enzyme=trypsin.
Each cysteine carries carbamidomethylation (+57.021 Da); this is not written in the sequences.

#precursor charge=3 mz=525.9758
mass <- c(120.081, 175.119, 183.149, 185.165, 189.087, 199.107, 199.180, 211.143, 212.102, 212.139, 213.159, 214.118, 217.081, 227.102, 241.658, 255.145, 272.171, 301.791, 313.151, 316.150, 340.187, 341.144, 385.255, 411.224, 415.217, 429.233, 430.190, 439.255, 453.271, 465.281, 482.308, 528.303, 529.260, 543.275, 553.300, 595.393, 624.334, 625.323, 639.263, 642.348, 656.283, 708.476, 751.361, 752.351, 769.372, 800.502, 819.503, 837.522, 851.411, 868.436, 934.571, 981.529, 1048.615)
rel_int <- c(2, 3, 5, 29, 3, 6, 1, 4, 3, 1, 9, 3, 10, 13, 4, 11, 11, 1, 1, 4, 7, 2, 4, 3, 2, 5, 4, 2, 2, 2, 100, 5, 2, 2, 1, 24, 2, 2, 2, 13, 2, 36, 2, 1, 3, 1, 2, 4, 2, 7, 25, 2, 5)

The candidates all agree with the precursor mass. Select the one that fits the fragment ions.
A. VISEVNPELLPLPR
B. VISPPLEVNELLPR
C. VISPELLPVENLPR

The answer is A, VISEVNPELLPLPR. Per candidate, the matched b and y ions number 16 for A, 4 for B and 4 for C.

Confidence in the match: 99%
Peak annotations:
175.119  y_1
183.149  internal LP-28
185.165  a_2
189.087  internal SE-28
199.107  internal PE-28
211.143  internal LP
212.102  internal NP
213.159  b_2
214.118  internal VN
217.081  internal SE
227.102  internal PE
241.658  y_4^2+
255.145  y_2-17
272.171  y_2
316.150  internal SEV
340.187  internal PEL
341.144  internal NPE
385.255  y_3
411.224  b_4-18
429.233  b_4
430.190  internal SEVN
453.271  internal PELL
465.281  y_4-17
482.308  y_4
528.303  b_5
595.393  y_5
624.334  b_6-18
625.323  b_6-17
642.348  b_6
708.476  y_6
819.503  y_7-18
837.522  y_7
851.411  b_8-17
868.436  b_8
934.571  y_8
981.529  b_9
1048.615  y_9